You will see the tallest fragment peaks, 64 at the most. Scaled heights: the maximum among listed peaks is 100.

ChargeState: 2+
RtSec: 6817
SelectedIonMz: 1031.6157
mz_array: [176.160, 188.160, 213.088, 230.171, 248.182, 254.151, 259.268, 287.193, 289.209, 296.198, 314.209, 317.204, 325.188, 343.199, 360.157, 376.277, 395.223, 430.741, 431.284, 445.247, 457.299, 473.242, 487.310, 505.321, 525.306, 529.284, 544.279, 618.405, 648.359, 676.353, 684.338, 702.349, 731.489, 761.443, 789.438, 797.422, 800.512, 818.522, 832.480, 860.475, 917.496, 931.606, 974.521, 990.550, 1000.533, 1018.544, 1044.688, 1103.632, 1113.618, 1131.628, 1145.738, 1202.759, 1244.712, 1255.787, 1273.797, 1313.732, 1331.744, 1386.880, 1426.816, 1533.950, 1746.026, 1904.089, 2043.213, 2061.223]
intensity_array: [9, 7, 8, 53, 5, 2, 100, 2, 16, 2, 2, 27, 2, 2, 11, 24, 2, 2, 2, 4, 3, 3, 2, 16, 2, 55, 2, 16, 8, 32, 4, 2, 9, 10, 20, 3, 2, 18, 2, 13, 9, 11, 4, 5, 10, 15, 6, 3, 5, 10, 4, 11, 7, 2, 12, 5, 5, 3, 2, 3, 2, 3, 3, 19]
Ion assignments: y_1 +K[TMT6plex] = 376.28 | y_2 +E = 505.32 | y_3 +L = 618.41 | y_4 +L = 731.49 | y_5 +S = 818.52 | y_6 +L = 931.61 | y_7 +L = 1044.69 | y_8 +T = 1145.74 | y_9 +G = 1202.76 | y_10 +A = 1273.80 | y_11 +I = 1386.88 | y_12 +F = 1533.95 | y_14 +PD = 1746.03 | b_1 +[TMT6plex]-S = 317.20 | b_3 +PD = 529.28 | b_4 +F = 676.35 | b_5 +I = 789.44 | b_6 +A = 860.48 | b_7 +G = 917.50 | b_8 +T = 1018.54 | b_9 +L = 1131.63 | b_10 +L = 1244.71 | b_11 +S = 1331.74 | y_2-H2O = 487.31 | y_5-H2O = 800.51 | y_10-H2O = 1255.79 | b_8-H2O = 1000.53 | b_9-H2O = 1113.62 | b_11-H2O = 1313.73 | b_12-H2O = 1426.82 | a_1 = 289.21 | a_4 = 648.36 | a_5 = 761.44 | a_6 = 832.48 | a_8 = 990.55 | a_9 = 1103.63 | PD internal = 213.09 | LLS-H2O internal = 296.20 | LLS internal = 314.21 | IAGT internal = 343.20 | PDF internal = 360.16 | PDFI internal = 473.24 | PDFIA internal = 544.28 | whole tag = 230.17
Leading candidate: [TMT6plex]-SPDFIAGTLLSLLEK[TMT6plex] (almost certain)
Modifications: a TMT 6/10/11-plex tag on the N-terminus and a TMT 6/10/11-plex tag on K15
Matched intensity: 73%
Bonds covered: 13 of 14
Protein: Benzil reductase ((S)-benzoin forming) (yueD, O32099)
Protein positions: 215-229
Protein's organism: Bacillus subtilis

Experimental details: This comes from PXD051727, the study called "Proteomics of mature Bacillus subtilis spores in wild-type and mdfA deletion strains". The sample under study is from Bacillus subtilis PY79. Digestion: trypsin. Instrument: Orbitrap Fusion.